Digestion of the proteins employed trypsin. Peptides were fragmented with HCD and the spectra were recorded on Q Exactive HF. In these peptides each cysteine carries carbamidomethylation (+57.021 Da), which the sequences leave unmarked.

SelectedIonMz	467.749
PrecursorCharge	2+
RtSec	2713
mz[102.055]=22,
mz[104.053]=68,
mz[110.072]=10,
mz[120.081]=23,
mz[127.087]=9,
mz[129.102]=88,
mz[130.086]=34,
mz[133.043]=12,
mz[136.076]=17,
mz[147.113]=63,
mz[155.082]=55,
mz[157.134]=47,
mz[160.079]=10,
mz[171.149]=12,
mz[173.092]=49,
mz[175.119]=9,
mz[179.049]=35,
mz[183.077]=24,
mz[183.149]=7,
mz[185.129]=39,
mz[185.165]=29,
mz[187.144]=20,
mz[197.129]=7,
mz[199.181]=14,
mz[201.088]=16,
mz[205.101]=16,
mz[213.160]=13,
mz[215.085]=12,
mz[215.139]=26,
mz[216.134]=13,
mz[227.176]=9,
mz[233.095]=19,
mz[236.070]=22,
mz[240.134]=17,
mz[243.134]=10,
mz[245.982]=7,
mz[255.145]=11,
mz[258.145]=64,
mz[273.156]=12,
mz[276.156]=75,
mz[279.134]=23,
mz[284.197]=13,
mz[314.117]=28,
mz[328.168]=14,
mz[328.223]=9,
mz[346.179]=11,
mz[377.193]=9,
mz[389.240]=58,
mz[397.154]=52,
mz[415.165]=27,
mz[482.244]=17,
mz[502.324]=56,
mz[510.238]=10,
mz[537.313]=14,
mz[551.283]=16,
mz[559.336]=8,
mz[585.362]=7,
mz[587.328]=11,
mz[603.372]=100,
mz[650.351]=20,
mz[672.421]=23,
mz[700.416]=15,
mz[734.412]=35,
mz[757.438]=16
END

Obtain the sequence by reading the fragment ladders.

The precursor ion at m/z 467.749 carries charge 2+, so its neutral mass is 933.483 Da.

y series, C-terminal residue first, counted from water plus a proton (19.018):
y1 147.113: +128.095 = K
y2 276.156: +129.043 = E
y3 389.240: +113.084 = L/I
y4 502.324: +113.084 = L/I
y5 603.372: +101.048 = T
y6 734.412: +131.040 = M
Step from the last y ion to MH+: 200.08 = a mass that would fit A + E

Combined: [200.08]MTLLEK. These steps give only the mass of each gap. I and L are not distinguished.

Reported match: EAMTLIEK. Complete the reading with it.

EA accounts for the 200.08 gap (calc. 200.080).
The peptide's calculated mass is 933.484 Da.

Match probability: 99%
Peaks accounted for: a1 at 102.055 | M immonium at 104.053 | y1-H2O at 129.102 | y1-NH3 at 130.086 | y1 at 147.113 | a2 at 173.092 | b2-H2O at 183.077 | internal TL-CO at 187.144 | internal TL-H2O at 197.129 | internal LI-CO at 199.181 | b2 at 201.088 | internal MT-CO at 205.101 | internal MT-H2O at 215.085 | internal TL at 215.139 | internal LI at 227.176 | internal MT at 233.095 | internal IE at 243.134 | y2-H2O at 258.145 | y2 at 276.156 | b3-H2O at 314.117 | internal MTL-H2O at 328.168 | internal TLI at 328.223 | internal MTL at 346.179 | y3 at 389.240 | b4-H2O at 415.165 | y4 at 502.324 | y5-H2O at 585.362 | y5 at 603.372 | y6 at 734.412